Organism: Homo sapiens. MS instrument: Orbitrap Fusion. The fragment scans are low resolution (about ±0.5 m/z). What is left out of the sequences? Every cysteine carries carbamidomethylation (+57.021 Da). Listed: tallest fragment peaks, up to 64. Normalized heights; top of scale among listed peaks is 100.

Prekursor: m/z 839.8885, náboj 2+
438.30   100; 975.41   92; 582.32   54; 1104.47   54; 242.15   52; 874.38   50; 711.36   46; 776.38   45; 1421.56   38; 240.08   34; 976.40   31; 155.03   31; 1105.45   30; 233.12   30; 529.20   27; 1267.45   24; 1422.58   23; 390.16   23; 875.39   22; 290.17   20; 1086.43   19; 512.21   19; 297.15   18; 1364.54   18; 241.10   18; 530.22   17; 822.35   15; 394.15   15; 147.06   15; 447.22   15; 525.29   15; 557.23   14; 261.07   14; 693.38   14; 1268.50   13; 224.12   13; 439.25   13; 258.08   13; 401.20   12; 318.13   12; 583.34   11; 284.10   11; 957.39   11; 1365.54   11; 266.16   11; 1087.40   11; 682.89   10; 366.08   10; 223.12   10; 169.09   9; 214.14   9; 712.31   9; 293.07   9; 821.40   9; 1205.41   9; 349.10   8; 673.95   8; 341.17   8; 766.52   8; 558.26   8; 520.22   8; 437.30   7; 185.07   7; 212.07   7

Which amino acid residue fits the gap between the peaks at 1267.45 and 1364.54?
Gap of 97.09 observed, consistent with residue mass 97.05 for proline (P).

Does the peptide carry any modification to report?
Yes. What should be reported: a heavy SILAC label on K15.

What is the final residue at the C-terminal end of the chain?
The residue is lysine (K).

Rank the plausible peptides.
{"EQGPYETYEGSPVSK(+8.01)": 0.99}

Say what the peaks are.
155.03 = y1; 242.15 = y2; 341.17 = y3; 438.30 = y4; 525.29 = y5; 582.32 = y6; 711.36 = y7; 874.38 = y8; 975.41 = y9; 1104.47 = y10; 1267.45 = y11; 1364.54 = y12; 682.89 = y12 2+; 1421.56 = y13; 258.08 = b2; 224.12 = y2-H2O; 957.39 = y9-H2O; 1086.43 = y10-H2O; 673.95 = y12-H2O 2+; 766.52 = y14-H2O 2+; 240.08 = b2-H2O; 297.15 = b3-H2O; 394.15 = b4-H2O; 557.23 = b5-H2O; 439.25 = y4 M+1; 583.34 = y6 M+1; 712.31 = y7 M+1; 875.39 = y8 M+1; 976.40 = y9 M+1; 1105.45 = y10 M+1; 1268.50 = y11 M+1; 1365.54 = y12 M+1; 1422.58 = y13 M+1

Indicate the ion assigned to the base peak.
The signal at m/z 438.30 corresponds to y4, namely the last 4 residues (PVSK), charge 1+.

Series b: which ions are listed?
b2.